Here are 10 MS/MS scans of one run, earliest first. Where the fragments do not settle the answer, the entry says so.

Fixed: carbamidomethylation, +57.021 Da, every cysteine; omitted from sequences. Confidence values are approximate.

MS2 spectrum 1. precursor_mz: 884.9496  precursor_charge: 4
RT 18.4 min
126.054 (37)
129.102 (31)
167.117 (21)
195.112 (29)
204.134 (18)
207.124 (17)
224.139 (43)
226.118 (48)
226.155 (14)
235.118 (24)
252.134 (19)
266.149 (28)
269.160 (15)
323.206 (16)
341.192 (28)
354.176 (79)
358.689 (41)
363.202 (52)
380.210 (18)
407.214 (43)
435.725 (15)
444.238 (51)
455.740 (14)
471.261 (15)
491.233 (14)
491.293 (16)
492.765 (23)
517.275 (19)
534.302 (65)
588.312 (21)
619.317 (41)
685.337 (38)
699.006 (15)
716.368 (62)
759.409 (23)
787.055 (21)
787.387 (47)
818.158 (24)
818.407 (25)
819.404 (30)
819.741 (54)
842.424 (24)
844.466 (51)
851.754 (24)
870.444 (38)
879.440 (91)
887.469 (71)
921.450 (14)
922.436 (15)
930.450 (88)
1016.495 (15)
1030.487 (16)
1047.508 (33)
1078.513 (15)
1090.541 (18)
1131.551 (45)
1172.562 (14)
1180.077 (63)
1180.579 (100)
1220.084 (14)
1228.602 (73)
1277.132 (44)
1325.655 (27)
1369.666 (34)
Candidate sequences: {"[+43.0058]-KPPPAPQQPPPPPAPHPQQHPQQHPQNQAHGK": "good, 90%"}
Fragment ions:
y1-H2O	129.102
int PP-CO	167.117
int PP	195.112
y2	204.134
int PH-CO	207.124
int PQ	226.118
int PH	235.118
b2-NH3	252.134
int PPA	266.149
b2	269.160
y3	341.192
int PQQ	354.176
int PPPA	363.202
b7^2	380.210
b8-NH3^2	435.725
b8^2	444.238
int HPQQ	491.233
b9^2	492.765
b5-NH3	517.275
b5	534.302
int PPPAPQ	588.312
int PPAPQQ	619.317
y12^2	685.337
b7	759.409
y21^3	787.055
y21^3 13C	787.387
y22^3	819.404
y22^3 13C	819.741
y23^3	851.754
b8-NH3	870.444
y8	879.440
b8	887.469
y16^2	930.450
y9	1016.495
y18^2	1047.508
y20^2	1131.551
y21^2	1180.077
y21^2 13C	1180.579
y22-NH3^2	1220.084
y22^2	1228.602
y23^2	1277.132
y24^2	1325.655
y12	1369.666

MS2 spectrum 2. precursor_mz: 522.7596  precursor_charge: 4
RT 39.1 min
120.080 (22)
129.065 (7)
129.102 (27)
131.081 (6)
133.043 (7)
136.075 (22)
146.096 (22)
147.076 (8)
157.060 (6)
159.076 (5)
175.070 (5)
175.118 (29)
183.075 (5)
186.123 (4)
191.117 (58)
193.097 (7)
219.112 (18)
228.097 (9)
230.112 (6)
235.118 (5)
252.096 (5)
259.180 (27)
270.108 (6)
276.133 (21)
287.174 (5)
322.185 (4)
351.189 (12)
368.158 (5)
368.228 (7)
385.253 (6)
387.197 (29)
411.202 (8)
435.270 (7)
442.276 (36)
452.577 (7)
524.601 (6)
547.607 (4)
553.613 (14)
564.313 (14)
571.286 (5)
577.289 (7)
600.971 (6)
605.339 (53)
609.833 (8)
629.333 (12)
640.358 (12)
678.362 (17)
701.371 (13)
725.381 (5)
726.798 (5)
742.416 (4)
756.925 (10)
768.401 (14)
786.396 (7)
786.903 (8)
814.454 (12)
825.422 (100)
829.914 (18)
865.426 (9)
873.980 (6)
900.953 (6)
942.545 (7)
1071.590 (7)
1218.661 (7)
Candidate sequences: {"[+42.0106]-ASSAASSEHFEKLHEIFR": "firm, 99%"}
Fragment ions:
immonium F	120.080
y1	175.118
b2-H2O	183.075
int SAA	230.112
b3-H2O	270.108
y2	322.185
y5^2	351.189
y3	435.270
y10^3	452.577
y12^3	524.601
y13^3	553.613
y4	564.313
y14^3	577.289
y15^3	600.971
y9^2	609.833
y10^2	678.362
y5	701.371
y12^2	786.396
y12^2 13C	786.903
y6	814.454
y13^2	829.914
y14^2	865.426
y15^2	900.953
y7	942.545
y8	1071.590
y9	1218.661

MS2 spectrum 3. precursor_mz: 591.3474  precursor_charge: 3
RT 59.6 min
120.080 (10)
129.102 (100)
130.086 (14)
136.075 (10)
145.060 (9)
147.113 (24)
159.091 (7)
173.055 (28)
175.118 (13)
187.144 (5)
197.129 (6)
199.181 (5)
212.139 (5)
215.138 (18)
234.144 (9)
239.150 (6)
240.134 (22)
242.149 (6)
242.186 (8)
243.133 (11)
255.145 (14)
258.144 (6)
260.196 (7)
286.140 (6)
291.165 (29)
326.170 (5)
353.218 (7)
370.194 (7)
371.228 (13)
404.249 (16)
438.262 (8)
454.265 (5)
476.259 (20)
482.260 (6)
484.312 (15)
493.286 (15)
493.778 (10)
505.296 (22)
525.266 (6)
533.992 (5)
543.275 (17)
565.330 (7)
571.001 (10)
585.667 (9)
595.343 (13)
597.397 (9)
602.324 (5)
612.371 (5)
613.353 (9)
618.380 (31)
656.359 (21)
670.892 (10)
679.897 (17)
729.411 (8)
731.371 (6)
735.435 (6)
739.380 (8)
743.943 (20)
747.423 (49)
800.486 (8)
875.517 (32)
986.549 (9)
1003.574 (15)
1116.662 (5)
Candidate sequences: {"[+43.0058]-ELKELIQKELTIGSK": "firm, 99%"}
Fragment ions:
y1-H2O	129.102
y1-NH3	130.086
a1	145.060
y1	147.113
b1	173.055
int LT-CO	187.144
int LT-H2O	197.129
int LT	215.138
y2	234.144
int IQ	242.149
int LK	242.186
int EL	243.133
a2	258.144
b2	286.140
y3	291.165
int LKE-H2O	353.218
int LKE	371.228
y4	404.249
y8^2	438.262
int LKEL	484.312
y9-H2O^2	493.286
y9-NH3^2	493.778
y5	505.296
b4-H2O	525.266
y14^3	533.992
b4	543.275
p-NH3^3	585.667
y6	618.380
b5	656.359
y12-H2O^2	670.892
y12^2	679.897
y7-H2O	729.411
y13-NH3^2	735.435
y13^2	743.943
y7	747.423
y14^2	800.486
y8	875.517
y9-NH3	986.549
y9	1003.574
y10	1116.662

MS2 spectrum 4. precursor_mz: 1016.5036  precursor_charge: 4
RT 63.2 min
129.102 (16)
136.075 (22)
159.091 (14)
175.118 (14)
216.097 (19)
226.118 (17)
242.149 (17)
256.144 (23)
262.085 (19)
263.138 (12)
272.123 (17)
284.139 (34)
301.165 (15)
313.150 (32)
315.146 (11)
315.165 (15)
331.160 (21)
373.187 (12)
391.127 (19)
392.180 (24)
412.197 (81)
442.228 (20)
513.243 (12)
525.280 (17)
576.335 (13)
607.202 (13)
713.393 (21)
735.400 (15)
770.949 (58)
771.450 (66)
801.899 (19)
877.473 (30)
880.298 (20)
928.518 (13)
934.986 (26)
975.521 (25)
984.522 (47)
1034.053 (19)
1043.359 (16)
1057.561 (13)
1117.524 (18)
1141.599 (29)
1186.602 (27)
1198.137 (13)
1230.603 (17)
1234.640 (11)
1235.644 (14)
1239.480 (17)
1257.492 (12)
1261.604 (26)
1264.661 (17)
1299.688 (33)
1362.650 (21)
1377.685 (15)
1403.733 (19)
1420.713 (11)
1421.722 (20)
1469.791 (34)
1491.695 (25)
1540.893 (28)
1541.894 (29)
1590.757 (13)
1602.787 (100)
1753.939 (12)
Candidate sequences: {"M[+15.9949]NEDTGTDYITPWQLSQVVDGGGIGIIEESKHTNLTK": "firm, 99%"}
Fragment ions:
y1-H2O	129.102
immonium Y	136.075
immonium W	159.091
b2	262.085
int VDG	272.123
int SQV	315.165
b3	391.127
int DYI	392.180
int PWQ	412.197
int QVVD	442.228
int TPWQ	513.243
int PWQL	525.280
y5	576.335
b5	607.202
y6	713.393
y13^2	735.400
y17^2	877.473
b8	880.298
y8	928.518
y18^2	934.986
y19-H2O^2	975.521
y19^2	984.522
y20^2	1034.053
b9	1043.359
y9	1057.561
y22^2	1141.599
y10	1186.602
y23^2	1198.137
b11-H2O	1239.480
b11	1257.492
y11	1299.688
y26^2	1403.733
y13	1469.791
y17	1753.939

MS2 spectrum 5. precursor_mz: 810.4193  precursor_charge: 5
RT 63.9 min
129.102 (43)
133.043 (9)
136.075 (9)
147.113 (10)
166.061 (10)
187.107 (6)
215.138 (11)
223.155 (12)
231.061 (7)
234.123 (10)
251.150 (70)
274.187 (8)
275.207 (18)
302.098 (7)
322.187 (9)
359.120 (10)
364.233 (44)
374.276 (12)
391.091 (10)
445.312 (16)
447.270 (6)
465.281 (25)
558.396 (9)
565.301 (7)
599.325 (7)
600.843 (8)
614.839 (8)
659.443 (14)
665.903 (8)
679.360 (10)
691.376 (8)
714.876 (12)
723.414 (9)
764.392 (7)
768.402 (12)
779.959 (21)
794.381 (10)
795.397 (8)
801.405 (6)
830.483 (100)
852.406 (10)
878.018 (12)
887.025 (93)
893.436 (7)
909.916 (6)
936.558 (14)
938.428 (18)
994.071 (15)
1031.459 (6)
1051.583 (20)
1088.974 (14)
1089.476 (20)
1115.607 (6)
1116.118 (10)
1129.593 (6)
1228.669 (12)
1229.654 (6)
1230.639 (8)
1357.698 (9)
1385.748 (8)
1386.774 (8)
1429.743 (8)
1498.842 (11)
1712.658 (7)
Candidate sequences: {"LHITPEKFYVEACDDGADDVLTIDRVSTEVTLAVKK": "firm, 99%"}
Fragment ions:
y1-H2O	129.102
immonium C(cam)	133.043
immonium Y	136.075
y1	147.113
int VS	187.107
int IT	215.138
a2	223.155
int DD	231.061
b2	251.150
y2	275.207
int ADD	302.098
int DDGA	359.120
b3	364.233
y3	374.276
int CDD	391.091
y4	445.312
b4-H2O	447.270
b4	465.281
y5	558.396
b9^2	565.301
b10^2	614.839
y6	659.443
y12^2	665.903
b11^2	679.360
b6	691.376
b12^2	714.876
y13^2	723.414
int PEKFYV	764.392
y14^2	779.959
y15^2	830.483
b14^2	852.406
y16-H2O^2	878.018
y16^2	887.025
b15^2	909.916
y17^2	936.558
b16^2	938.428
y18^2	994.071
b18^2	1031.459
y19^2	1051.583
b19^2	1088.974
b19^2 13C	1089.476
y21^2	1115.607
y21^2 13C	1116.118
b9	1129.593
b10	1228.669
y23^2	1230.639
b11	1357.698

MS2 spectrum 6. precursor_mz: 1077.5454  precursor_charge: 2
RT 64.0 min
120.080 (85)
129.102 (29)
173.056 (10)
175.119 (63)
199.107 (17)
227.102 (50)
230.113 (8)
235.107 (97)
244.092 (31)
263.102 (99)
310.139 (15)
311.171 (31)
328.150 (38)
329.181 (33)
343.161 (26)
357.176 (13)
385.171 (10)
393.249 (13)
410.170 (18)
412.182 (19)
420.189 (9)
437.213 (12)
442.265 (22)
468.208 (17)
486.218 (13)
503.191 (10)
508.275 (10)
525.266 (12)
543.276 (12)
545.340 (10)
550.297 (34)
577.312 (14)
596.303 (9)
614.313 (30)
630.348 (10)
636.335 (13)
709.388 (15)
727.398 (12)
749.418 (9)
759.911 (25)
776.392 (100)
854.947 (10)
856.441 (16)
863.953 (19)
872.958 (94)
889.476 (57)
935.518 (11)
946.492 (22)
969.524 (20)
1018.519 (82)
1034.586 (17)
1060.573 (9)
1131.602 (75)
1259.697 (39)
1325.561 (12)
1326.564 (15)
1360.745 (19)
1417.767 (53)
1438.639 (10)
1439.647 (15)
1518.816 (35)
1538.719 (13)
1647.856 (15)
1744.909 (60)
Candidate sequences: {"DFFPETGTKIELPELFDR": "firm, 99%"}
Fragment ions:
immonium F	120.080
y1	175.119
int PE-CO	199.107
int PE	227.102
a2	235.107
b2	263.102
int PET-H2O	310.139
int PET	328.150
int PETG	385.171
b3	410.170
y3-NH3	420.189
y3	437.213
int PETGT	486.218
y4	550.297
int PETGTK	614.313
y10^2	630.348
y12^2	709.388
y13^2	759.911
y6	776.392
y15-H2O^2	863.953
y15^2	872.958
y7	889.476
y16^2	946.492
y8	1018.519
y9	1131.602
y10	1259.697
y11	1360.745
y12	1417.767
y13	1518.816
y14	1647.856
y15	1744.909

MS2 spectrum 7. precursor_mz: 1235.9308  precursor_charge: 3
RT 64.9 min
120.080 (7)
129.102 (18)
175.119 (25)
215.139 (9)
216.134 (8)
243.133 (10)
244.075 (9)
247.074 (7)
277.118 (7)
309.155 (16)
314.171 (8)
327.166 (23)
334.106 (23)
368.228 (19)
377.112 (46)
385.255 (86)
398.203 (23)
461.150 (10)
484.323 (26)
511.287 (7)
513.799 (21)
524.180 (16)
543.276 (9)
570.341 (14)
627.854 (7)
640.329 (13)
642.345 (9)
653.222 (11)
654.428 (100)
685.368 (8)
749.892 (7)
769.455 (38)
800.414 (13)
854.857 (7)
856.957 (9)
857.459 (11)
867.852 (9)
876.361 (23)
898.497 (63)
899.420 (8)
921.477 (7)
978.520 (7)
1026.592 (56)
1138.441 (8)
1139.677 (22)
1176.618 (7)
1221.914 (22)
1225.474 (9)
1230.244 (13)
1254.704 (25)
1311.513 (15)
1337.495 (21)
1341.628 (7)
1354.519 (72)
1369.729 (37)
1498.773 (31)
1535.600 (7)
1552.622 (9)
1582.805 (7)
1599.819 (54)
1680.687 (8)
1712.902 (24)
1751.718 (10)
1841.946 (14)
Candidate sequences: {"[+43.0058]-SMDFEEAERSEPTQALELTEDDIKEDGIVPLR": "good, 90%"}
Fragment ions:
immonium F	120.080
y1	175.119
int LT	215.139
int LE	243.133
b2-H2O	244.075
int MD	247.074
int FE	277.118
int PTQ-H2O	309.155
int ALE	314.171
int PTQ	327.166
y3-NH3	368.228
b3	377.112
y3	385.255
int PTQA	398.203
int TEDD	461.150
y4	484.323
int PTQAL	511.287
y9^2	513.799
b4	524.180
y10^2	570.341
y11^2	627.854
int PTQALE	640.329
b5	653.222
y6	654.428
y12^2	685.368
y13^2	749.892
y7	769.455
y14^2	800.414
y15^2	856.957
y15^2 13C	857.459
b15-NH3^2	867.852
b15^2	876.361
y8	898.497
y16^2	921.477
y9	1026.592
b9	1138.441
y10	1139.677
y21^2	1176.618
b10	1225.474
p-NH3^3	1230.244
y11	1254.704
b11-NH3	1337.495
b11	1354.519
y12	1369.729
y13	1498.773
b13-NH3	1535.600
b13	1552.622
y14-NH3	1582.805
y14	1599.819
b14	1680.687
y15	1712.902
b15	1751.718
y16	1841.946

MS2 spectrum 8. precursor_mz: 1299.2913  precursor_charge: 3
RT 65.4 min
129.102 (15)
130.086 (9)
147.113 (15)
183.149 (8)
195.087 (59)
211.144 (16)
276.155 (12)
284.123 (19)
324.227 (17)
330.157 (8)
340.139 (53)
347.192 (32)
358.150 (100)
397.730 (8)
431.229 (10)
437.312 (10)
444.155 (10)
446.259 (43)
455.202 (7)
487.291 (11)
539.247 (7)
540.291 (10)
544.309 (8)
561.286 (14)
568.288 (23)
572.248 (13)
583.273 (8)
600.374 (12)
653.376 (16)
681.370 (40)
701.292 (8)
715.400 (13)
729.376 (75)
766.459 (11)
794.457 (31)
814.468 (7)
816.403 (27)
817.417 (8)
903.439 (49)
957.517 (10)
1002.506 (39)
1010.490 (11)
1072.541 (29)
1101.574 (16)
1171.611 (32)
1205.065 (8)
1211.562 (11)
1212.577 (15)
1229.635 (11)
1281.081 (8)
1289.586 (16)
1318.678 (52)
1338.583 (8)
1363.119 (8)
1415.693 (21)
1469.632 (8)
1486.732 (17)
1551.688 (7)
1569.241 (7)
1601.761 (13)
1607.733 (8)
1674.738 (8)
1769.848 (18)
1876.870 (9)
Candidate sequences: {"HGYPLIIYDVFPDACKEFQ[+0.9840]DAGEQVVSSPADVAEK": "fair, 65%", "HGYPLIIYDVFPDACKEFQDAGEQVVSSPADVAEK at M+1": "speculative, 30%"}
Fragment ions, assuming the first:
y1-H2O	129.102
y1-NH3	130.086
y1	147.113
int PL-CO	183.149
b2	195.087
int PL	211.144
y2	276.155
int PDA	284.123
int PLI	324.227
a3	330.157
b3-H2O	340.139
y3	347.192
b3	358.150
b7^2	397.730
int GYPL	431.229
int PLII	437.312
int PDAC	444.155
y4	446.259
b4	455.202
int YPLI	487.291
a5	540.291
y5	561.286
b5	568.288
int PDACK	572.248
int PADVAE	583.273
int PLIIY	600.374
a6	653.376
b6	681.370
int PDACKE	701.292
int PLIIYD	715.400
y7	729.376
a7	766.459
b7	794.457
y8	816.403
y9	903.439
b8	957.517
y10	1002.506
b9	1072.541
y11	1101.574
b10	1171.611
y12	1229.635
y24^2	1289.586
b11	1318.678
y25^2	1363.119
y14	1415.693
y15	1486.732
y28^2	1551.688
y16	1601.761
y32^2	1769.848

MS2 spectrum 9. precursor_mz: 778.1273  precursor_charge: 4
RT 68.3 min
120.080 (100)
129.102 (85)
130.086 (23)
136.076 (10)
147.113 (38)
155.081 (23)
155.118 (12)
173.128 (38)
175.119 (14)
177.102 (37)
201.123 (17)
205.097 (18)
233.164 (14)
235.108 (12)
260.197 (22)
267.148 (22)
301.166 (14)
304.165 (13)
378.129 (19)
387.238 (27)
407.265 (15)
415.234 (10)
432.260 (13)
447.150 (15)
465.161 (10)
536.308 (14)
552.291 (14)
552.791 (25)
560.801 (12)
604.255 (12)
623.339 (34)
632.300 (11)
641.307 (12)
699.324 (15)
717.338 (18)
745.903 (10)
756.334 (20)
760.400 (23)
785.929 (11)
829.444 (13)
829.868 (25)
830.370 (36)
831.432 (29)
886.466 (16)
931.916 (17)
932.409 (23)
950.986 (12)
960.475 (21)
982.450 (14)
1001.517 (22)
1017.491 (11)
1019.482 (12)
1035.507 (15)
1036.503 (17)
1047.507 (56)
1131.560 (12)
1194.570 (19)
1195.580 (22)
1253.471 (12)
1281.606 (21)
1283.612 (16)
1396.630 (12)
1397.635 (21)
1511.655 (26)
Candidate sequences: {"[+43.0058]-KFISDKDASIVGFFDDSFSEAHSEFLK": "firm, 99%"}
Fragment ions:
immonium F	120.080
y1-H2O	129.102
y1-NH3	130.086
y1	147.113
int IS-CO	173.128
int GF-CO	177.102
int IS	201.123
int GF	205.097
int SF	235.108
y2	260.197
b2-H2O	301.166
int VGF	304.165
int FDD	378.129
y3	407.265
b3-NH3	415.234
b3	432.260
int FDDS	465.161
y4	536.308
y5	623.339
y11-H2O^2	632.300
y11^2	641.307
b19^3	717.338
y13^2	756.334
y6	760.400
y14^2	829.868
y14^2 13C	830.370
y7	831.432
y16^2	931.916
y8	960.475
b9-H2O	1017.491
b9	1035.507
b9 13C	1036.503
y9	1047.507
b10-NH3	1131.560
y10	1194.570
y10 13C	1195.580
y11	1281.606
y12	1396.630
y13	1511.655

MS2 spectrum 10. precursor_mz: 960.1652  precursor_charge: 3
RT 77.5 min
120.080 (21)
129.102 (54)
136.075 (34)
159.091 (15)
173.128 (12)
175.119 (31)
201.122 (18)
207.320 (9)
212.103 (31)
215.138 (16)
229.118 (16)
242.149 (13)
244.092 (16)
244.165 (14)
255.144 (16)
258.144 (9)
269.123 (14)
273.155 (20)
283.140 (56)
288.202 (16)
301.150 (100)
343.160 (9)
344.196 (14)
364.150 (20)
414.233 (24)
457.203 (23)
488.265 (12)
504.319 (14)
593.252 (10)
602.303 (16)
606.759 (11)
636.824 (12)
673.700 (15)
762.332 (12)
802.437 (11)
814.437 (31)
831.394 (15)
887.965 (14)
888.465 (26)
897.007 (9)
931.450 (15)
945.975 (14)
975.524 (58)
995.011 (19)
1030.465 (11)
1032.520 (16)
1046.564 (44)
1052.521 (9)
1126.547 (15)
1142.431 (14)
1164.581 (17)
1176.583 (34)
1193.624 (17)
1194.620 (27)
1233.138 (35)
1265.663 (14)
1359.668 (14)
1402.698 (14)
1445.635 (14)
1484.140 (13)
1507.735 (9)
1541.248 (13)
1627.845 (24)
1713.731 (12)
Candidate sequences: {"[+43.0058]-GSLIITFDVDFPKEQLTEEAREGIK": "good, 90%"}
Fragment ions:
immonium F	120.080
y1-H2O	129.102
a3	273.155
b3-H2O	283.140
b3	301.150
int TFD	364.150
b4	414.233
y7	802.437
y14^2	814.437
y15^2	887.965
y15^2 13C	888.465
y17^2	995.011
y9	1032.520
y18^2	1052.521
y20^2	1176.583
y21^2	1233.138
y12	1402.698
y14	1627.845

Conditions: Sample origin: Homo sapiens. Recorded for this sample: clinical group: histologically normal; time: fetal; material: testis; extract: basic reversed-phase peptide fractionation; method: basic reversed-phase fractionation, LTQ Orbitrap Elite; fraction: 27. Proteins were cut into peptides with trypsin. Frag. method: HCD.